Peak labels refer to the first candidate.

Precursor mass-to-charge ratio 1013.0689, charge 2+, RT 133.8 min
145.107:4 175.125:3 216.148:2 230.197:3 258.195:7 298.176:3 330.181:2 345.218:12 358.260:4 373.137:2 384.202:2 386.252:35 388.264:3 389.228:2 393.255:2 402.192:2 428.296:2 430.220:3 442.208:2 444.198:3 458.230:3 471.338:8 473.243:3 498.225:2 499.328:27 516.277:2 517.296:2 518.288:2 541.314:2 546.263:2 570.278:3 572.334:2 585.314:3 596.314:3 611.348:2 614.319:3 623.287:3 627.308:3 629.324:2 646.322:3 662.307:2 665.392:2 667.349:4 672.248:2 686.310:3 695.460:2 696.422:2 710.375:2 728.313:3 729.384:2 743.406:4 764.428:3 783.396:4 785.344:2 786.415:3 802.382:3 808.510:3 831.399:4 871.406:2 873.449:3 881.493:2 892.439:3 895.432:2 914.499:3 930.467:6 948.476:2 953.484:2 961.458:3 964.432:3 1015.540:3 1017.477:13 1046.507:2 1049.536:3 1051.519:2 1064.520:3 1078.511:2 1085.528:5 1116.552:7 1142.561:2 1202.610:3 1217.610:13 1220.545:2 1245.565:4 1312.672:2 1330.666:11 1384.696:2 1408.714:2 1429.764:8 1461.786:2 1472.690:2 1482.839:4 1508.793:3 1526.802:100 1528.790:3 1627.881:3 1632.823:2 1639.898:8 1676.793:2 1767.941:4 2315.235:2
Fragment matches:
* 345.218 = y3 +AVR
* 646.322 = y6 +EGD
* 873.449 = y9 +AGV
* 930.467 = y10 +G
* 1017.477 = y11 +S
* 1116.552 = y12 +V
* 1217.610 = y13 +T
* 1429.764 = y15 +VL
* 1526.802 = y16 +P
* 1639.898 = y17 +I
* 1767.941 = y18 +Q
* 258.195 = b1 +(itraq4)-L
* 386.252 = b2 +Q
* 499.328 = b3 +I
* 695.460 = b5 +PV
* 1312.672 = y14-H2O
* 1508.793 = y16-H2O
* 230.197 = a1
* 358.260 = a2
* 471.338 = a3
* 373.137 = EGDA internal
Peptide matches:
- (itraq4)-LQIPVLTVSGAGVEGDAVR, 99%
Modifications: an iTRAQ 4-plex tag on the N-terminus
Chemical formula: C86[13C]3H153N24[15N]O28
Monoisotopic mass: 2024.1388 Da
Bond coverage: 12 of 18
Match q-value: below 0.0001
Precursor neutral mass: 2024.123 Da

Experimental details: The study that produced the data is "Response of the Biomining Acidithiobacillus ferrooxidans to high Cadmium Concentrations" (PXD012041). Taxon: Acidithiobacillus ferrooxidans ATCC 53993. Recorded for this sample: strain: ATCC 53993; material: cells; itraq mix: control (114), adapted to 100 mM CdSO4 (115), 60 min shock in 75 mM CdSO4 (116). Protease: trypsin. Tandem mass spectra were obtained on TripleTOF 5600.